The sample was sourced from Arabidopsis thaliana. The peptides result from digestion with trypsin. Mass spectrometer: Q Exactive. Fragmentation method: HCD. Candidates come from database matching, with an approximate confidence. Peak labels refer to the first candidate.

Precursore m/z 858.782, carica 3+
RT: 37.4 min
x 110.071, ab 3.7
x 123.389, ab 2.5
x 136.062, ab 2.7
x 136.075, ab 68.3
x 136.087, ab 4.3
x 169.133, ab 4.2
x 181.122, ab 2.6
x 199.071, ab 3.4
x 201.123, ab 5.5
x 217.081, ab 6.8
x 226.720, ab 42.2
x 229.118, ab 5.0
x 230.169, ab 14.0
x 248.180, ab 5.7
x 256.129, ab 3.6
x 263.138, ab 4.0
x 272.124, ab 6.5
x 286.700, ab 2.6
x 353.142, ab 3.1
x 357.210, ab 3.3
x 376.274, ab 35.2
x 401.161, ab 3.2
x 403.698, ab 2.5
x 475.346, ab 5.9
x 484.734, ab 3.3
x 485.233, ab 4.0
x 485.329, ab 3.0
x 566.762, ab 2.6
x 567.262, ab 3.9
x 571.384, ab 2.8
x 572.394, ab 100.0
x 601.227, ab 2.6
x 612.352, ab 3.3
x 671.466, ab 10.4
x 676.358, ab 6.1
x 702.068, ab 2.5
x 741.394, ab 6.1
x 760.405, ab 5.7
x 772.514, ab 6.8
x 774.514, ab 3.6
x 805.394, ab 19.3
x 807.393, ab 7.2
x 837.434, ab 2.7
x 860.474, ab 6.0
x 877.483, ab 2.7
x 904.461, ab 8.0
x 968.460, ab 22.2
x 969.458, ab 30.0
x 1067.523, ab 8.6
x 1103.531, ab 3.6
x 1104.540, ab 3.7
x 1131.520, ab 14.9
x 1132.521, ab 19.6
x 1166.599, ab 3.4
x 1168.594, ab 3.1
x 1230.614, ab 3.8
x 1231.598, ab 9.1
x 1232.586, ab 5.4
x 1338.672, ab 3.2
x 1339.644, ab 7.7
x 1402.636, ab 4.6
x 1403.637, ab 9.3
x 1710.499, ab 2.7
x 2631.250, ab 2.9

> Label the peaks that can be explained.
376.27 = y1; 475.35 = y2; 572.39 = y3; 286.70 = y3++; 671.47 = y4; 772.51 = y5; 676.36 = b4; 805.39 = b5; 968.46 = b6; 1131.52 = b7; 1402.64 = b10; 612.35 = b4-CH4SO; 741.39 = b5-CH4SO; 904.46 = b6-CH4SO; 1067.52 = b7-CH4SO; 1166.60 = b8-CH4SO; 1103.53 = a7; 199.07 = internal DT-H2O; 201.12 = internal TV; 217.08 = internal DT; 229.12 = internal LD; 263.14 = internal YV; 272.12 = internal VGD; 401.16 = internal GDID; 136.08 = imm. Y; 230.17 = tag ion; 1104.54 = a7 iso1; 1132.52 = b7 iso1

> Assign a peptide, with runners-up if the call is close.
[TMT6plex]-AM[Oxidation]LDEYYVGDIDTATVPVK[TMT6plex]
Estimated probability: 99%

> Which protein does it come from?
Cytochrome B5 isoform D (CYTB5-D, Q9ZWT2), residues 70 to 88.